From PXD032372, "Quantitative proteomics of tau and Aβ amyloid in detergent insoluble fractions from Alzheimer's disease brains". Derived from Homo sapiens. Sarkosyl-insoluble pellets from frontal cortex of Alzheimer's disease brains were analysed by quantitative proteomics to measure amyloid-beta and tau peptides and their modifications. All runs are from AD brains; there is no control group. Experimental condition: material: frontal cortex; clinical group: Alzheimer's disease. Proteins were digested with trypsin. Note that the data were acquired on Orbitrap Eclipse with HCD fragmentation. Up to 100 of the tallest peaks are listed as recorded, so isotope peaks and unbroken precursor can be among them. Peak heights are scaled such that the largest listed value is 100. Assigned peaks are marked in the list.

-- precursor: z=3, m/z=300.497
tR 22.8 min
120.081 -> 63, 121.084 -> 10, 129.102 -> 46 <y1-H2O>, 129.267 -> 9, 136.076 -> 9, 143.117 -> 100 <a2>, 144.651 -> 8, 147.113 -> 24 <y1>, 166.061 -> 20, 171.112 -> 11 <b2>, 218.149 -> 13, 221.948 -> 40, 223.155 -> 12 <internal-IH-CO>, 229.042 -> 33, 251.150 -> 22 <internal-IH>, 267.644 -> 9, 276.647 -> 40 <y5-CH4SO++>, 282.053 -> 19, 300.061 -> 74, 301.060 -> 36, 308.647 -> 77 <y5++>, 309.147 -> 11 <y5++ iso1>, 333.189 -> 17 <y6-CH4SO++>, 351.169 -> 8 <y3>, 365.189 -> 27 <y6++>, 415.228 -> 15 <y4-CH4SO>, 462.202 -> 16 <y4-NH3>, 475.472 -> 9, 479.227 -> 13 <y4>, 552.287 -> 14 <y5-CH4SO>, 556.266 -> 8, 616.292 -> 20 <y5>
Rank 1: GLIHQGM[Oxidation]K - secure, 99%
Calculated monoisotopic mass: 898.4695 Da
Intensity explained: 57%
Bond coverage: 5 of 7
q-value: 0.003